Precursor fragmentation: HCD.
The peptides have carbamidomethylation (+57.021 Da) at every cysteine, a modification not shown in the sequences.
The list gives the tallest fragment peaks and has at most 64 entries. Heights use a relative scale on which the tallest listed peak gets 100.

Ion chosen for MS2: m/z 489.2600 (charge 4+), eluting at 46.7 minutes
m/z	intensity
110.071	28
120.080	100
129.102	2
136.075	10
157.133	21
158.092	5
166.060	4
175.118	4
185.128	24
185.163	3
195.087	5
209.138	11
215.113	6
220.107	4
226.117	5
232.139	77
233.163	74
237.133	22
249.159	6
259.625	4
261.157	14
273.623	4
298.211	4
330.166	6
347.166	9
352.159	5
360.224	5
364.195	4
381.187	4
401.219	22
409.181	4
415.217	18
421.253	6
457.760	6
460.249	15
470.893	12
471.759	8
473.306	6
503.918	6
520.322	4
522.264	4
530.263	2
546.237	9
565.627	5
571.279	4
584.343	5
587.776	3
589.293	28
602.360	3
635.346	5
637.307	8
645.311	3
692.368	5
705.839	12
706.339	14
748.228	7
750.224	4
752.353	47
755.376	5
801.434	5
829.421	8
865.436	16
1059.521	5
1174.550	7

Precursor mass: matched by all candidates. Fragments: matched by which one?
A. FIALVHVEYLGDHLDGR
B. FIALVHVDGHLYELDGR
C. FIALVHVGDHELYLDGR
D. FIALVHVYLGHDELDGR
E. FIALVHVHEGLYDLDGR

Final answer: B, FIALVHVDGHLYELDGR. The b and y ions that match come to 12 for A, 17 for B, 13 for C, 13 for D and 12 for E.

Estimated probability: 0.99
Fragment ions:
110.071	immonium H
120.080	immonium F
136.075	immonium Y
157.133	IA-CO internal
158.092	y1-NH3+
175.118	y1+
185.128	IA internal
195.087	GH internal
209.138	VH-CO internal
215.113	y2-NH3+
232.139	y2+
233.163	a2+
237.133	VH internal
261.157	b2+
298.211	IAL internal
347.166	y3+
352.159	HVD internal
409.181	HVDG internal
421.253	ALVH internal
460.249	y4+
470.893	y12+++
503.918	y13+++
530.263	y9++
571.279	y5-H2O+
587.776	y10++
589.293	y5+
637.307	y11++
705.839	y12++
706.339	y12++ 13C
752.353	y6+
755.376	y13++
865.436	y7+
1059.521	y9+
1174.550	y10+